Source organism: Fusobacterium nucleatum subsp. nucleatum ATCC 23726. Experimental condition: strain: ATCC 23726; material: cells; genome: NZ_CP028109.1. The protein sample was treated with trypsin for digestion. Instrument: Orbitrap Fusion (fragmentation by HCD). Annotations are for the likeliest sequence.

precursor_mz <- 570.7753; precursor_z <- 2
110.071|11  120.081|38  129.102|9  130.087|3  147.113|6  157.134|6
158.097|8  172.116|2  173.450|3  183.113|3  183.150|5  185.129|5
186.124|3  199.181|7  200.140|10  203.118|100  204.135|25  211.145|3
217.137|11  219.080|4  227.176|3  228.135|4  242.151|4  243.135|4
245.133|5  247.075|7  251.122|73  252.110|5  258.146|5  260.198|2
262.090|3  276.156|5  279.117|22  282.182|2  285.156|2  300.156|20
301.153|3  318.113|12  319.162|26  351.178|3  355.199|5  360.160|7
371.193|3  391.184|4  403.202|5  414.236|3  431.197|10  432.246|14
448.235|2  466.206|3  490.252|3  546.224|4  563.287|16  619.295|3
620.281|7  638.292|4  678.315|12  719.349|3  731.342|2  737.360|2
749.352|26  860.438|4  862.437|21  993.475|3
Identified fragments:
  147.11 y1 +K
  204.14 y2 +G
  319.16 y3 +D
  432.25 y4 +L
  563.29 y5 +M
  678.32 y6 +D
  749.35 y7 +A
  862.44 y8 +I
  993.48 y9 +M
  279.12 b2 +FM
  129.10 y1-H2O
  130.09 y1-NH3
  186.12 y2-H2O
  301.15 y3-H2O
  414.24 y4-H2O
  731.34 y7-H2O
  251.12 a2
  157.13 internal IA-CO
  185.13 internal IA
  217.14 internal MI-CO
  219.08 internal DM-CO
  245.13 internal MI
  247.08 internal DM
  300.16 internal IAD
  318.11 internal ADM
  360.16 internal DML
  431.20 internal MIAD
  120.08 imm(F)
Putative peptide: FMIADMLDGK
Est. probability: 0.99
Runners-up: -
Formula: C50H81N11O15S2
Mass error: +0.5 ppm
Bonds covered: 9 of 9
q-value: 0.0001
Protein match: Putative acyl carrier protein (HMPREF0397_0910, D5RCH5)
Location: 508-517
Protein's organism: Fusobacterium nucleatum
Precursor neutral mass: 1139.536 Da
Residues whose order the peaks leave open: none